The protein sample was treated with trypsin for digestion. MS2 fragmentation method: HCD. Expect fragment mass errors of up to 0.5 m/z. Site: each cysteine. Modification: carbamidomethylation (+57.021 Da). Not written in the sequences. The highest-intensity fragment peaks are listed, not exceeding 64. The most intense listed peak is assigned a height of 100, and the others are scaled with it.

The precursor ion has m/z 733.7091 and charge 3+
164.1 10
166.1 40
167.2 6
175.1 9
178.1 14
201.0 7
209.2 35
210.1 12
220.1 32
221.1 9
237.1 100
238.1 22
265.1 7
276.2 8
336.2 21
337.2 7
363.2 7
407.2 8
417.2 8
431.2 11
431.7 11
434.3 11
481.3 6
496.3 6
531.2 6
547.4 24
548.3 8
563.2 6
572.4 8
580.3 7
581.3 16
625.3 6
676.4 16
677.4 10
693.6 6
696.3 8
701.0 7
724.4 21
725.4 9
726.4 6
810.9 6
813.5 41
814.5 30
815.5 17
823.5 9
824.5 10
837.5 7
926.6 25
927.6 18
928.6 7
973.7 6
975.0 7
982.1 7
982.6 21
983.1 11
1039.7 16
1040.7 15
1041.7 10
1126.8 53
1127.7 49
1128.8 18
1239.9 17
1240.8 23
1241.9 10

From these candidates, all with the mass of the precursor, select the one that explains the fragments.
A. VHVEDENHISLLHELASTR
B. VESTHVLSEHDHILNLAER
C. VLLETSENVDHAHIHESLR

A, sequence VHVEDENHISLLHELASTR.

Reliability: 0.99
Peaks accounted for:
237.1  b2
1126.8  y10
813.5  y7
209.2  a2
926.6  y8
547.4  y5
336.2  b3
927.6  y8 isotope
1239.9  y11
1039.7  y9
676.4  y6
434.3  y4
175.1  y1
823.5  b7
417.2  y4-NH3
276.2  y2
407.2  y7^2+
548.3  y5 isotope
701.0  y18^3+
580.3  b5
363.2  y3
982.1  y17^2+